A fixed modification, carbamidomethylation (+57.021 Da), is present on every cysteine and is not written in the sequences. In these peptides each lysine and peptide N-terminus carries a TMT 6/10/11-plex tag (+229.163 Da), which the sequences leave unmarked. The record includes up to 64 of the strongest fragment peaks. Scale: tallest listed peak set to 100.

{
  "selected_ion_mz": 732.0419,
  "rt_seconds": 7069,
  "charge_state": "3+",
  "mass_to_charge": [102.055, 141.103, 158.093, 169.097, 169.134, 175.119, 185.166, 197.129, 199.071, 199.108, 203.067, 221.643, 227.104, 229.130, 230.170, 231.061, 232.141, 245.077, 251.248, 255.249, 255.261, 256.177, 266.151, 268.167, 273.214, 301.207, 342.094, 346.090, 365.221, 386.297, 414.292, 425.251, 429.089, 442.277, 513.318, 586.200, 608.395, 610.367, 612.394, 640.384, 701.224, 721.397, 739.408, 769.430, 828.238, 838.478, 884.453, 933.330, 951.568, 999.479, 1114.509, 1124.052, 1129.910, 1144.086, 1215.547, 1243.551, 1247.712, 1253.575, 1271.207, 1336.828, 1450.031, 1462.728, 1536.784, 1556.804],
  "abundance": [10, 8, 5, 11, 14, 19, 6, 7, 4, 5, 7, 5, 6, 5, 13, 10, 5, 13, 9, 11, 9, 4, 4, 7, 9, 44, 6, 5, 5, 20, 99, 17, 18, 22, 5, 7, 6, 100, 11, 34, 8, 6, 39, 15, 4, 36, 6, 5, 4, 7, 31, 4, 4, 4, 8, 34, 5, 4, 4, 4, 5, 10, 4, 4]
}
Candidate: AIPEEDDDELVEPAPVAR
Confidence in the match: 0.99
Other possibilities: none
Chemical formula: C92[13C]4H153N22[15N]O35
Theoretical neutral mass: 2193.1004 Da
Backbone bonds with an ion: 14 of 17
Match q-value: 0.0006
Measured neutral mass: 2193.104 Da
Stretches of unproven order: P3-E4, P15-A17
What each peak is: y1 175.119 | y4 442.277 | y4++ 221.643 | y5 513.318 | y6 610.367 | y7 739.408 | y8 838.478 | y9 951.568 | b1 301.207 | b2 414.292 | b4 640.384 | b5 769.430 | b6 884.453 | b7 999.479 | b8 1114.509 | b9 1243.551 | y1-NH3 158.093 | y2-NH3 229.130 | y4-NH3 425.251 | y7-H2O 721.397 | a1 273.214 | a2 386.297 | a4 612.394 | internal PA-CO 141.103 | internal PA 169.097 | internal PV-CO 169.134 | internal PV 197.129 | internal PE-CO 199.108 | internal DD-CO 203.067 | internal PE 227.104 | internal DD 231.061 | internal ED 245.077 | internal PAP 266.151 | internal APV 268.167 | internal DDD 346.090 | internal PAPV 365.221 | internal PEEDD 586.200 | internal PEEDDD 701.224 | imm E 102.055 | tag ion 230.170

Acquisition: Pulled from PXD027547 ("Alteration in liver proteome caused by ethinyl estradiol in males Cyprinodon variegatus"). Organism(s): Cyprinodon variegatus. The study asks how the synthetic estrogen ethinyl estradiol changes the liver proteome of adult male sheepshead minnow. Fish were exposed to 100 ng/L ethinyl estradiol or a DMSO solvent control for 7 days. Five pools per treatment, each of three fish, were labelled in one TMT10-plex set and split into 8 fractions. Digestion of the proteins employed trypsin. The spectra were recorded on LTQ Orbitrap Elite.